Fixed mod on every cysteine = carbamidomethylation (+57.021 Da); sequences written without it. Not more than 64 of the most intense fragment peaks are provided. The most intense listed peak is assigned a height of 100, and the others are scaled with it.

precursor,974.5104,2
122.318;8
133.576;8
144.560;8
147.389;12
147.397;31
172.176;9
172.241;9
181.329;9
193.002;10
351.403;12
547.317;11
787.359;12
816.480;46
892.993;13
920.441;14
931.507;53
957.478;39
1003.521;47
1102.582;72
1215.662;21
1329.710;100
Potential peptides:
- YGPTSINIVNNDIITTGR (strong)
Mods: none
Elemental formula: C84H138N24O29
Calculated mass: 1947.0062 Da
Precursor error: +0.0 ppm
Cleavages seen: 6 of 17
Protein: tRNA (34-2'-O)-methyltransferase regulator WDR6 (LOC113500277, A0A7E5W840)
Taxon: Trichoplusia ni
Measured neutral mass: 1947.006 Da
Order not shown by the fragments: G2-I6, N10-I13, I14-R18
Fragment matches: y12 at 1329.710, y10 at 1102.582, y9 at 1003.521, y11 at 1215.662, y17^2 at 892.993, y5 at 547.317

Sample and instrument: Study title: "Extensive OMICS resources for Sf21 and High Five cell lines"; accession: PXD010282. The study covers Spodoptera frugiperda and Trichoplusia ni. Sample details: strain: High Five; material: cells; extract: tryptic peptides, high pH reversed-phase prefractionated; method: MaxQuant Andromeda peak list, HCD FTMS. Cleaved with trypsin. The software merged each recognised isotope cluster into one peak at charge 1.